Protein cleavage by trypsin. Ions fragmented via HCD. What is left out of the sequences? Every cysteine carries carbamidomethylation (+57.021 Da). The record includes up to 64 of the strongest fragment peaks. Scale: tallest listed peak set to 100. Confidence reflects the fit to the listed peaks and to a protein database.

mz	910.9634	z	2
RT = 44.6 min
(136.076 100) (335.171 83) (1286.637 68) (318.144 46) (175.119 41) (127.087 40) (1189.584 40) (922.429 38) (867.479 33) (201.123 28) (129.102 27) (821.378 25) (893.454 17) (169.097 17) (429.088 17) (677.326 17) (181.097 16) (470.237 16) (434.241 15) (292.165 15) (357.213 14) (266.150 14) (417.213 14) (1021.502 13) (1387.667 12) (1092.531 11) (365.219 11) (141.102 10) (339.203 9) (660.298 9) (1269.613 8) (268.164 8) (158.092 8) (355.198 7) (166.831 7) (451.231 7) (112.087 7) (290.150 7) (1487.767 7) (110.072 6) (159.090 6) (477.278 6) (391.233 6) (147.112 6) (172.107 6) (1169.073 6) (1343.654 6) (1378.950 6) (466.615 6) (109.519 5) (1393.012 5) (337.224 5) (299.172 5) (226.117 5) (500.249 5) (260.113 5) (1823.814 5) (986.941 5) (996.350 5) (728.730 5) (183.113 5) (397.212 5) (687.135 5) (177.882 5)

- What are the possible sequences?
  (+43.01)-YKVTPPAVTGSPEFER (0.99)

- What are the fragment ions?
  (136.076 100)[imm. Y] (335.171 83)[b2] (1286.637 68)[y12] (318.144 46)[b2-17] (175.119 41)[y1] (127.087 40)[unknown] (1189.584 40)[y11] (922.429 38)[y8] (867.479 33)[unknown] (201.123 28)[internal VT] (129.102 27)[unknown] (821.378 25)[y7] (893.454 17)[unknown] (169.097 17)[internal PA] (429.088 17)[unknown] (677.326 17)[y5] (181.097 16)[unknown] (470.237 16)[unknown] (434.241 15)[b3] (292.165 15)[unknown] (357.213 14)[unknown] (266.150 14)[internal PPA] (417.213 14)[b3-17] (1021.502 13)[y9] (1387.667 12)[unknown] (1092.531 11)[y10] (365.219 11)[internal PPAV] (141.102 10)[internal PA-28] (339.203 9)[unknown] (660.298 9)[y5-17] (1269.613 8)[y12-17] (268.164 8)[internal PAV] (158.092 8)[y1-17] (355.198 7)[unknown] (166.831 7)[unknown] (451.231 7)[y3] (112.087 7)[imm. R-17] (290.150 7)[unknown] (1487.767 7)[unknown] (110.072 6)[unknown] (159.090 6)[unknown] (477.278 6)[unknown] (391.233 6)[unknown] (147.112 6)[unknown] (172.107 6)[unknown] (1169.073 6)[unknown] (1343.654 6)[unknown] (1378.950 6)[unknown] (466.615 6)[unknown] (109.519 5)[unknown] (1393.012 5)[unknown] (337.224 5)[unknown] (299.172 5)[unknown] (226.117 5)[unknown] (500.249 5)[unknown] (260.113 5)[unknown] (1823.814 5)[unknown] (986.941 5)[unknown] (996.350 5)[unknown] (728.730 5)[unknown] (183.113 5)[internal VT-18] (397.212 5)[unknown] (687.135 5)[unknown] (177.882 5)[unknown]

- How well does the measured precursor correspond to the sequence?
  Theory gives m/z 910.9625; the error is then +1.0 ppm.

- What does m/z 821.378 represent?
  The peak at m/z 821.378 is assigned to y7, which represents the last 7 residues (GSPEFER), charge 1+.